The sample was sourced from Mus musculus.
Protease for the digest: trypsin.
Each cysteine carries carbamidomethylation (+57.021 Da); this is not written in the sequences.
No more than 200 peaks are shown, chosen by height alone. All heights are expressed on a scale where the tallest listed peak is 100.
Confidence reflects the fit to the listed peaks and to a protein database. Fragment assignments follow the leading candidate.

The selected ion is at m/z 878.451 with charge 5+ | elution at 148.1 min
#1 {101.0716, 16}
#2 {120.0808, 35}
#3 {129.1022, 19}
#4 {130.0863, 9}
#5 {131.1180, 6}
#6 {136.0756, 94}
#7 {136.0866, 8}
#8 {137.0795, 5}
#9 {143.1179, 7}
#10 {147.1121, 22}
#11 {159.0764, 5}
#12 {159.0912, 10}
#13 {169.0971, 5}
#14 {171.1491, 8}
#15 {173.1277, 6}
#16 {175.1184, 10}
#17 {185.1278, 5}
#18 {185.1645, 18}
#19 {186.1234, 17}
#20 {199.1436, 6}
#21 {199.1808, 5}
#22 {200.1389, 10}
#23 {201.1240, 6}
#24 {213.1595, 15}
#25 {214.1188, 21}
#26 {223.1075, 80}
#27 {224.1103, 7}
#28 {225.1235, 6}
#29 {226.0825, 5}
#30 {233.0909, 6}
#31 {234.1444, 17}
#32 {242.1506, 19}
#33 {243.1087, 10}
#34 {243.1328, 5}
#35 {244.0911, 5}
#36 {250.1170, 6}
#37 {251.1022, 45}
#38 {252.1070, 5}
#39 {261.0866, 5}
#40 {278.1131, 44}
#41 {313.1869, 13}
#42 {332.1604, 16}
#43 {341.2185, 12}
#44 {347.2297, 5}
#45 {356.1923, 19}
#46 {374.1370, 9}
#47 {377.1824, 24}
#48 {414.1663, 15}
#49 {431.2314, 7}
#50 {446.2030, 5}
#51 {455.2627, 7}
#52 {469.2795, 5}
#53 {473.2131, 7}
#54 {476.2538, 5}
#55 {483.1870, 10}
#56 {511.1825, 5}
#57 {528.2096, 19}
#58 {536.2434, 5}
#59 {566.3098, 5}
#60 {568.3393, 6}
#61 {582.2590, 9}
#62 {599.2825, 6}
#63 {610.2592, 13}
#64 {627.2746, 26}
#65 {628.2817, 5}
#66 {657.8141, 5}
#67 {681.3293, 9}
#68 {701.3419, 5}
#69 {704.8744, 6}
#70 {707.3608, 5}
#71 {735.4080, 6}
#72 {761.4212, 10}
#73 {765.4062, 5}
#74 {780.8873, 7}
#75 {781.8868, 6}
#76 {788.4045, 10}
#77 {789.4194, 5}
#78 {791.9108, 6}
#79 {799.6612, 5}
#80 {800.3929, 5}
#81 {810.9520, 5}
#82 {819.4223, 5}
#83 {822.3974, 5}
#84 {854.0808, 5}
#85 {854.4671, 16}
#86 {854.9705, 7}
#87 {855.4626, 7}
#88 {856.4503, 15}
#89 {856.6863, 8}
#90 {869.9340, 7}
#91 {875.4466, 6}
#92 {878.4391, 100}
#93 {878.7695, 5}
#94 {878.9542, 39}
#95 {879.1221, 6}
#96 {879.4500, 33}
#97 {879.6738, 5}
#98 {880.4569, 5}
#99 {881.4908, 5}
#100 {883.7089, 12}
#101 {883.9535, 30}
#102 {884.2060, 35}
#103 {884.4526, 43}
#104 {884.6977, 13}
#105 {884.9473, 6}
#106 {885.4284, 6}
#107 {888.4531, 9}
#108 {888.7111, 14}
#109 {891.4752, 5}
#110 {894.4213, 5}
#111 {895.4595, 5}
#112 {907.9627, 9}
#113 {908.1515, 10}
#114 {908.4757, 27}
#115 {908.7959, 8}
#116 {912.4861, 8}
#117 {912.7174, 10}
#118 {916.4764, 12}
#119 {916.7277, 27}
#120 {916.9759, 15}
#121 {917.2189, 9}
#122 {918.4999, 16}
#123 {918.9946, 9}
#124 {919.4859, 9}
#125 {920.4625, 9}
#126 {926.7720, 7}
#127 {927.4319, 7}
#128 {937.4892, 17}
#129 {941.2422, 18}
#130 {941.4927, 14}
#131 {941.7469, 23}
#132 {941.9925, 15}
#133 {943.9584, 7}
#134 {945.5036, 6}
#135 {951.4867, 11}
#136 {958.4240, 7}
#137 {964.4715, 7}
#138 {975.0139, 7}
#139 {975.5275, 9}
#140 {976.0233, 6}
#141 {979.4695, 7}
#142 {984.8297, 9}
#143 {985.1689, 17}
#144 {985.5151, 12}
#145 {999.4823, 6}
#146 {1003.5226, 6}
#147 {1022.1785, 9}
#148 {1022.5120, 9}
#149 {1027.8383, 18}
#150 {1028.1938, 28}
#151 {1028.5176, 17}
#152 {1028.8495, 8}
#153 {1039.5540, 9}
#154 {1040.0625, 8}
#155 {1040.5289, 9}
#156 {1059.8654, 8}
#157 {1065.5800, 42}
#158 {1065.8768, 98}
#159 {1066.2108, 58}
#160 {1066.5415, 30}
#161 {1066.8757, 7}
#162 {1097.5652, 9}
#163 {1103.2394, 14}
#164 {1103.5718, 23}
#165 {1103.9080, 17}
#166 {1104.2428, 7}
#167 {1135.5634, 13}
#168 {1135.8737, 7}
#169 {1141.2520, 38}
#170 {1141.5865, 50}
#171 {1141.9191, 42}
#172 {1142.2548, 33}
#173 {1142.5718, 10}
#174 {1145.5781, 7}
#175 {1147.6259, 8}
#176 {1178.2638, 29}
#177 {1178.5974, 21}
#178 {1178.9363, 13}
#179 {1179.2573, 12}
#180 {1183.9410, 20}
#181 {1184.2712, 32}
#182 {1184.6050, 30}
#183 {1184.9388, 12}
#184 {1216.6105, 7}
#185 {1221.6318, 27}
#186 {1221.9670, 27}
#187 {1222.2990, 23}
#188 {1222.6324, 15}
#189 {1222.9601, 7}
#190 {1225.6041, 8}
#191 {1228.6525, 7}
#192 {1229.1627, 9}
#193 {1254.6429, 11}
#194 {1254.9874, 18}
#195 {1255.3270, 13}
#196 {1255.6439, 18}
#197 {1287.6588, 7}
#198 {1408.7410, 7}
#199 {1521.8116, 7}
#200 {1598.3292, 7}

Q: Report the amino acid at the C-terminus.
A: Residue: lysine (K).

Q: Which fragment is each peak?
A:
136.0756  imm. Y
223.1075  a2
1141.5865  y29+++ M+1
251.1022  b2
1141.9191  y29+++ M+2
1141.2520  y29+++
1142.2548  y29+++ M+3
1184.2712  y30+++ M+1
1184.6050  y30+++ M+2
1221.9670  y31+++ M+1
1221.6318  y31+++
627.2746  b5
377.1824  int(YNV)
1222.2990  y31+++ M+2
1103.5718  y28+++ M+1
147.1121  y1
1183.9410  y30+++
528.2096  b4
129.1022  y1-H2O
356.1923  int(LQN)
1027.8383  y26+++
1254.9874  y32+++ M+1
1103.9080  y28+++ M+2
985.1689  y25+++ M+1
854.4671  y15++
918.4999  y16++
101.0716  imm. Q
1222.6324  y31+++ M+3
414.1663  b3
1103.2394  y28+++
313.1869  int(NVV)
610.2592  b5-NH3
1255.3270  y32+++ M+2
341.2185  int(VLQ)
1184.9388  y30+++ M+3
1254.6429  y32+++
908.1515  y23+++
761.4212  y13++
788.4045  y7
984.8297  y25+++
918.9946  y16++ M+1
130.0863  y1-NH3
1039.5540  y18++
1229.1627  y21++ M+1
1040.0625  y18++ M+1
1228.6525  y21++
455.2627  int(VLQN)
1104.2428  y28+++ M+3
1287.6588  y33+++
1408.7410  y12
854.9705  y15++ M+1
224.1103  a2 M+1
1521.8116  y13
233.0909  b2-H2O
599.2825  a5
704.8744  y12++
628.2817  b5 M+1
822.3974  b7-NH3
819.4223  y21+++
810.9520  y14++
252.1070  b2 M+1
511.1825  b4-NH3
469.2795  int(LQNI)
137.0795  imm. Y M+1

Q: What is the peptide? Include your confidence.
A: SYYNVVLQNILETEHEYSKELQSVLSTYLRPLQTSDK (98%)

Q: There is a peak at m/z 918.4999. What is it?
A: m/z 918.4999 = y16++; the last 16 residues (QSVLSTYLRPLQTSDK), charge 2+.

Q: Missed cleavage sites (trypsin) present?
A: Yes; the enzyme missed 1, after K19.

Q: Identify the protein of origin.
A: Rho guanine nucleotide exchange factor 7 (Arhgef7, Q9ES28), residues 249 to 285.